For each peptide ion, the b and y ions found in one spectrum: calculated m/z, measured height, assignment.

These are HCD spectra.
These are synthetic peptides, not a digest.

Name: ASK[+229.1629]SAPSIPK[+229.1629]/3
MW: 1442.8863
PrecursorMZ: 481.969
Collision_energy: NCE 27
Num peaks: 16
159.076 2 b2
237.168 19 y2^2
337.705 5 b5^2
376.276 12 y1
385.752 20 y5^2
429.748 5 b7^2
473.328 100 y2
486.290 6 b8^2
516.334 6 b3
586.413 3 y3
603.366 6 b4
673.445 5 y4
674.403 30 b5
770.497 32 y5
858.488 3 b7
971.572 3 b8

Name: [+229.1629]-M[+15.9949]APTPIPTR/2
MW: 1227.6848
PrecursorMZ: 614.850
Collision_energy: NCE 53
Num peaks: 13
175.119 100 y1
276.167 7 y2
373.219 56 y3
377.206 19 b1
391.232 3 y7^2
448.243 22 b2
486.303 4 y4
545.295 3 b3
583.356 82 y5
646.343 8 b4
684.404 3 y6
781.457 15 y7
852.494 14 y8

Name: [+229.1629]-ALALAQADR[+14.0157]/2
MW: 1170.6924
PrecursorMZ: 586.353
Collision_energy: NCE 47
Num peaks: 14
189.135 100 y1
301.207 58 b1
304.162 5 y2
375.199 4 y3
414.291 46 b2
485.328 73 b3
503.257 3 y4
574.294 6 y5
598.413 43 b4
669.450 18 b5
687.378 5 y6
758.416 7 y7
797.508 3 b6
871.500 5 y8

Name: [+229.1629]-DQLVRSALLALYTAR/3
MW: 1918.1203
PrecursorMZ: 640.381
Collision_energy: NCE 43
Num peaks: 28
175.119 100 y1
246.156 11 y2
345.197 34 b1
347.204 9 y3
421.258 8 b5^2
464.774 4 b6^2
473.256 51 b2
500.293 15 b7^2
510.267 14 y4
556.835 41 b8^2
586.340 57 b3
613.377 57 b9^2
617.867 4 y11^2
623.351 15 y5
648.896 76 b10^2
667.401 5 y12^2
685.408 21 b4
694.388 32 y6
705.438 24 b11^2
786.969 5 b12^2
787.972 22 y14^2
807.472 31 y7
920.556 14 y8
991.594 14 y9
1078.625 28 y10
1112.662 9 b8
1225.747 9 b9
1296.784 9 b10

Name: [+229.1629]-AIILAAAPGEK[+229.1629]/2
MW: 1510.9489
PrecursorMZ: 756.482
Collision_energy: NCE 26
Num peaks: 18
301.207 18 b1
376.276 14 y1
414.291 36 b2
505.318 2 y2
527.375 39 b3
562.340 3 y3
640.460 41 b4
659.393 100 y4
711.497 38 b5
730.430 38 y5
782.534 43 b6
801.467 35 y6
853.571 64 b7
872.504 38 y7
985.588 31 y8
1098.672 23 y9
1136.688 5 b10
1211.756 9 y10